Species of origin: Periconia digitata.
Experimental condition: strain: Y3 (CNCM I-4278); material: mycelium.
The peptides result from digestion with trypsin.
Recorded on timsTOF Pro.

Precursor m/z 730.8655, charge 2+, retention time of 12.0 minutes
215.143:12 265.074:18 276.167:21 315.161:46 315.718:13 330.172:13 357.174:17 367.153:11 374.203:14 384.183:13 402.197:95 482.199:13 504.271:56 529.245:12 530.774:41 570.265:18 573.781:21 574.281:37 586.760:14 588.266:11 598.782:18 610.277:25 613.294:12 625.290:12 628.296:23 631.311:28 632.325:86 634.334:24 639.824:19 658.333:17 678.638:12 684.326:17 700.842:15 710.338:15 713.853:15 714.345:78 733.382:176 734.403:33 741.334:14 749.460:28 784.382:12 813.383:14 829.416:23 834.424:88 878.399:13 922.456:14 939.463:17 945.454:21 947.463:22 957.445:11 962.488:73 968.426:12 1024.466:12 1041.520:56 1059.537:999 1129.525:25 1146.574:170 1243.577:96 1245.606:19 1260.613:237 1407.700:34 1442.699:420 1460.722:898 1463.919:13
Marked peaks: 276.167 -> y2+ | 315.161 -> b3+ | 357.174 -> internal-QEV | 374.203 -> a4+ | 384.183 -> b4-H2O+ | 402.197 -> b4+ | 504.271 -> y4+ | 573.781 -> y10++ | 610.277 -> b6-NH3+ | 632.325 -> y5+ | 710.338 -> b7-H2O+ | 733.382 -> y6+ | 829.416 -> b8+ | 834.424 -> y7+ | 939.463 -> b9-H2O+ | 945.454 -> y8-NH3+ | 957.445 -> b9+ | 962.488 -> y8+ | 1041.520 -> y9-H2O+ | 1059.537 -> y9+ | 1146.574 -> y10+ | 1243.577 -> y11-NH3+ | 1260.613 -> y11+ | 1460.722 -> p+
Candidates, best first:
1. SLNSPQTTQEVTR | confident, 99%
Modified residues: none
Formula: C59H101N19O24
Monoisotopic mass: 1459.7267 Da
Share of listed intensity explained: 73%
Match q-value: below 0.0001
Protein: ABC transporter domain-containing protein (PDIGIT_LOCUS12746, A0A9W4UP63)
Position in protein: 301-313